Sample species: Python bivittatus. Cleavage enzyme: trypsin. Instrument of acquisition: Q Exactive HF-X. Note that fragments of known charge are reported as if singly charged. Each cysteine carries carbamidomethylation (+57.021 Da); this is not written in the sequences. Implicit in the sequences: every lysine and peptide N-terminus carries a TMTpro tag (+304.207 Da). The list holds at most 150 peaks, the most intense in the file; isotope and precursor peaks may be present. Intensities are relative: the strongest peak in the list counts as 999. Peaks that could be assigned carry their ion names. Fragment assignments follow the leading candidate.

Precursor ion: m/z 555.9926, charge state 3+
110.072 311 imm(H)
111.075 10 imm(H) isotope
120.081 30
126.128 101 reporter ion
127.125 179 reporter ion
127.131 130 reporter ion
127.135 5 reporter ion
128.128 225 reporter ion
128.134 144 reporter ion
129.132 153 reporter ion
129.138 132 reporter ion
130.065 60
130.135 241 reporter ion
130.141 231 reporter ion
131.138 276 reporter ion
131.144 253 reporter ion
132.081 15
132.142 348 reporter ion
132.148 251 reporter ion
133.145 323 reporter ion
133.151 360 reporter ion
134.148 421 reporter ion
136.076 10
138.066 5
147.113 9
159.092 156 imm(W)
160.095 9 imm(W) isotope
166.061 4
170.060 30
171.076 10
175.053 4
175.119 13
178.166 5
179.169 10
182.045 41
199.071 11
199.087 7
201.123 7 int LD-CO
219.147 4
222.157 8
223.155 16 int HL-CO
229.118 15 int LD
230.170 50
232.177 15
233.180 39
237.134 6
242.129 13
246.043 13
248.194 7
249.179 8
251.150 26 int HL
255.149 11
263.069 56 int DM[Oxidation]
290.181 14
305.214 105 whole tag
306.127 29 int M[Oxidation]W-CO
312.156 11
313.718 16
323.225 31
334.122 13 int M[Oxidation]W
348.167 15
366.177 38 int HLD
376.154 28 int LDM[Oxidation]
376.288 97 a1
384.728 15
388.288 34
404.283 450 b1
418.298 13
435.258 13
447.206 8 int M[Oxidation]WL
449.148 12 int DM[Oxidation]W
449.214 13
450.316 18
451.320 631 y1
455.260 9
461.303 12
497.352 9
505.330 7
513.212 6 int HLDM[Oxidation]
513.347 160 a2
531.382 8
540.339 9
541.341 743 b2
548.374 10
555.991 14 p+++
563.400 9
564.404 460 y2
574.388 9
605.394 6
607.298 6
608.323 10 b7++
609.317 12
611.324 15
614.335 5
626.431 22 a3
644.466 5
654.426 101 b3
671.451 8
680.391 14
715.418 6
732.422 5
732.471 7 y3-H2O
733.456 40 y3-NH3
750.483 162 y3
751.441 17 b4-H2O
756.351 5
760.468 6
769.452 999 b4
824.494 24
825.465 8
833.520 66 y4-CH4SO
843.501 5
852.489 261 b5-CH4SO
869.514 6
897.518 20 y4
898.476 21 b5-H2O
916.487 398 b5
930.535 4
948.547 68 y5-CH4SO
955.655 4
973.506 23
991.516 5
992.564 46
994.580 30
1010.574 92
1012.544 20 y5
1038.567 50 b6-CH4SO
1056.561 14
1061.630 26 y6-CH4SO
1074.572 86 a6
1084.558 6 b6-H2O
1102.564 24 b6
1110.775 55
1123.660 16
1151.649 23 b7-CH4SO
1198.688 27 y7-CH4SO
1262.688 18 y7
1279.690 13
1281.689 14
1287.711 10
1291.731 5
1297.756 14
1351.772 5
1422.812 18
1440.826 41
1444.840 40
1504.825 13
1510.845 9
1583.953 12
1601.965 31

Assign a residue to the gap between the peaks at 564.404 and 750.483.
A residue mass of 186.079, that of tryptophan (W), matches the observed gap of 186.079.

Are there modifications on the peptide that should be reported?
Yes: oxidation on M5.

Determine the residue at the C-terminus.
Lysine, symbol K.

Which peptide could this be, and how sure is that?
#1 VHLDM[Oxidation]WLK [very high]

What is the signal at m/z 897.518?
The ion at m/z 897.518 is y4, corresponding to the last 4 residues (MWLK), charge 1+.

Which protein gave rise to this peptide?
Nucleolar transcription factor 1 (UBTF, A0A9F5MXQ4), residues 628 to 635.